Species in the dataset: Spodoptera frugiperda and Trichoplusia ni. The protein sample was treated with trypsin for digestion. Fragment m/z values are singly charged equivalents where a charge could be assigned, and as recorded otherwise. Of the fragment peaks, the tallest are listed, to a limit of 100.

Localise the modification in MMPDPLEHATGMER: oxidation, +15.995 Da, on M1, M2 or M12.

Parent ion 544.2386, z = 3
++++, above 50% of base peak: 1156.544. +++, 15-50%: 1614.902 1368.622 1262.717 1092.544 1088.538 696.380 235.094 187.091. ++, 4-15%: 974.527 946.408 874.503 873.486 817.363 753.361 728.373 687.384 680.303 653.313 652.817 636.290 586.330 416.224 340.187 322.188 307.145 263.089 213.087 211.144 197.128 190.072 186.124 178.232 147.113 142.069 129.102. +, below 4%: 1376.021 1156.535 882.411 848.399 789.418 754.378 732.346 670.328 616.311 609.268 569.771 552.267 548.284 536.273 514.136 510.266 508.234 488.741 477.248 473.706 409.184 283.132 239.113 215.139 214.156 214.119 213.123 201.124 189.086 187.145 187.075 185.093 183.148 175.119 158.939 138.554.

The modification is assigned to M12: MMPDPLEHATGM[+15.9949]ER. With the modification on M12 there is a fit to y(7) at 817.363, y(10) at 1156.544 and y(12) at 1368.622; with it on M2 there is not. A fit to y(7) at 817.363, y(10) at 1156.544 and y(12) at 1368.622 is obtained with M12 and not with M1.

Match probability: 99%
Fragment annotation:
y(1) 175.119
y(5) 609.268
y(6) 680.303
y(7) 817.363
y(7)^2 409.184
y(8) 946.408
y(8)^2 473.706
y(10) 1156.544
y(11)^2 636.290
y(12) 1368.622
b(2) 263.089
y(7)-64 753.361
y(8)-64 882.411
y(10)-64 1092.544
y(10)-18^2 569.771
a(2) 235.094
int. PLE 340.187
int. PLEH 477.248
int. PLEHA 548.284
int. PDPLE 552.267